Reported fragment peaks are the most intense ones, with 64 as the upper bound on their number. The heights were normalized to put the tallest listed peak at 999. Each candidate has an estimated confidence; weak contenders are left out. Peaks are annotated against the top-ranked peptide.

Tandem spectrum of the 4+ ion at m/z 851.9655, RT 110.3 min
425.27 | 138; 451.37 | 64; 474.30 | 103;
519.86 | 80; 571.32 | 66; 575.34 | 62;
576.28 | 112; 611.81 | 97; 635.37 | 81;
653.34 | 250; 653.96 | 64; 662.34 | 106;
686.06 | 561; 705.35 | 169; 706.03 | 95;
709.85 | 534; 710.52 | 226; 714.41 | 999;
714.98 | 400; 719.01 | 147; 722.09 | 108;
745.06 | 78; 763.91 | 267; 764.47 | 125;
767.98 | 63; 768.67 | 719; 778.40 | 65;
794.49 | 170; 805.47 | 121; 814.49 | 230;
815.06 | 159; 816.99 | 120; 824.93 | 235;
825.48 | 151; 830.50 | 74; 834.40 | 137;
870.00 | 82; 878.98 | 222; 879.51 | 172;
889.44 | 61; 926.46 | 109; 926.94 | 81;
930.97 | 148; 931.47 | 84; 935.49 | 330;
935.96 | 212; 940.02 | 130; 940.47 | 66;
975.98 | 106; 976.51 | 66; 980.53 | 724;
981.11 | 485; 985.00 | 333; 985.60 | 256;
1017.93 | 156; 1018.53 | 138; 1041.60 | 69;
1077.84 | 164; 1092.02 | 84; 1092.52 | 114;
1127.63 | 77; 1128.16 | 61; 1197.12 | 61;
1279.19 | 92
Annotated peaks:
425.27 y4(2+)
519.86 b7(2+)
571.32 y6(2+)
575.34 b3
635.37 y7(2+)
686.06 y8(2+)
714.41 y9(2+) or b5-17
763.91 y10(2+)
768.67 b12(2+)
814.49 y11(2+)
824.93 b13(2+)
878.98 y12(2+)
889.44 b14(2+)
930.97 b15-18(2+)
935.49 y13(2+)
940.02 b15(2+)
980.53 b16-18(2+)
985.00 y14(2+)
1017.93 b17(2+)
1041.60 y15(2+)
1092.52 y16(2+)
1127.63 y17(2+)
1197.12 b20(2+)
Proposed peptide: (+304.21)-AAQVGC(+57.02)M(+15.99)LATLVIETVGTQEYELK(+304.21)R
Assignment confidence: high, 99%
Formula: C136[13C]14H252N34[15N]4O46S2
Precursor mass error: -0.3 ppm
Explained intensity: 49%
Bond coverage: 15 of 24
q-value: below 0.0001
Measured neutral mass: 3403.833 Da

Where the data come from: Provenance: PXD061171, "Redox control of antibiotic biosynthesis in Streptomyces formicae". Sample species: Streptomyces formicae. The sample: material: whole-cell biomass; medium: SFM agar; time: 5 days growth. Digestion enzyme: trypsin. Acquired on Orbitrap Eclipse with CID. Fragment tolerance: 0.5 m/z.